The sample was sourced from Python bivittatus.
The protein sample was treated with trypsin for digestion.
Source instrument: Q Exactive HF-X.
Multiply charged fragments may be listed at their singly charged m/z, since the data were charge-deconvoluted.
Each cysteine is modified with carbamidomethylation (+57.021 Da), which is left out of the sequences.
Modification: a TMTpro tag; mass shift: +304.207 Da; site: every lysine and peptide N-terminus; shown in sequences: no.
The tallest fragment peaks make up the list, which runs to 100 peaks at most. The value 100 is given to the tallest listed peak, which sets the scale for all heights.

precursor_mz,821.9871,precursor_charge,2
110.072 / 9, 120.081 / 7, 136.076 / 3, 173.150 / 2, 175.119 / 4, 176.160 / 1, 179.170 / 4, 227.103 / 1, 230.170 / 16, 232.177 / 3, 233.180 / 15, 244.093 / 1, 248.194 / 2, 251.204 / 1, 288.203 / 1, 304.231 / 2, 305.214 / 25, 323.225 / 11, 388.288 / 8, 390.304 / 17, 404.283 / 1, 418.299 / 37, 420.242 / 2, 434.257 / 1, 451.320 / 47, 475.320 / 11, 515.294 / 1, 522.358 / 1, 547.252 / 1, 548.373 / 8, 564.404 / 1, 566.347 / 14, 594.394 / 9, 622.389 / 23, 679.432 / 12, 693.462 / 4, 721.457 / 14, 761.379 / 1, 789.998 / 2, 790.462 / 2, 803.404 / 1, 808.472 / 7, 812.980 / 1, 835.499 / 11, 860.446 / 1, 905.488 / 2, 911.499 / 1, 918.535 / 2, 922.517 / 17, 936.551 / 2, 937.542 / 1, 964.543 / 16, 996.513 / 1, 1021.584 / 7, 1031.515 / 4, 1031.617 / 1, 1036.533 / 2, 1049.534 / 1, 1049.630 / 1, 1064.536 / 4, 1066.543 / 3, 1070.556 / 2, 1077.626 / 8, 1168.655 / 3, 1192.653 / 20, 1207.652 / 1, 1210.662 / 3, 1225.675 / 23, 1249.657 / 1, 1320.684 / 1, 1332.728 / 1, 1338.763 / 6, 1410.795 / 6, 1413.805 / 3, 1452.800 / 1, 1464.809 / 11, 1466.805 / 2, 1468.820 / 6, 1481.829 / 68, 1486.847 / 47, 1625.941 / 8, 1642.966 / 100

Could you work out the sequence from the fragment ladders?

The precursor ion at m/z 821.9871 carries charge 2+, so its neutral mass is 1641.960 Da.

Start at 19.018 (water plus a proton) and follow the y series from the C-terminus:
y1 451.320: +432.302 = K(+304.21)
y2 566.347: +115.027 = D
y3 679.432: +113.085 = L/I
y4 808.472: +129.040 = E
y5 922.517: +114.045 = N
y6 1021.584: +99.067 = V
y7 1168.655: +147.071 = F
y8 1225.675: +57.020 = G
Taking the last y ion from MH+ leaves 417.29 = L/I with the terminal +304.21

Starting from a proton (1.007), the b series reads from the N-terminus:
b1 418.299: +417.292 = L/I with the terminal +304.21
b2 475.320: +57.021 = G
b3 622.389: +147.069 = F
b4 721.457: +99.068 = V
b5 835.499: +114.042 = N
b6 964.543: +129.044 = E
b7 1077.626: +113.083 = L/I
b8 1192.653: +115.027 = D
(MH+ - H2O) less the final b ion: 432.30 = K(+304.21)

IGFVNELDK, calculated mass 1641.959 Da, is the peptide that was matched. These steps cannot tell L from I.

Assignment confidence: 0.99
Marked peaks:
  120.081 imm F
  244.093 internal-NE
  305.214 tag ion
  390.304 a1
  418.299 b1
  451.320 y1
  475.320 b2
  566.347 y2
  594.394 a3
  622.389 b3
  679.432 y3
  693.462 a4
  721.457 b4
  790.462 y4-H2O
  808.472 y4
  812.980 precursor-H2O++
  835.499 b5
  905.488 y5-NH3
  922.517 y5
  936.551 a6
  964.543 b6
  1021.584 y6
  1049.630 a7
  1077.626 b7
  1168.655 y7
  1192.653 b8
  1225.675 y8
  1642.966 precursor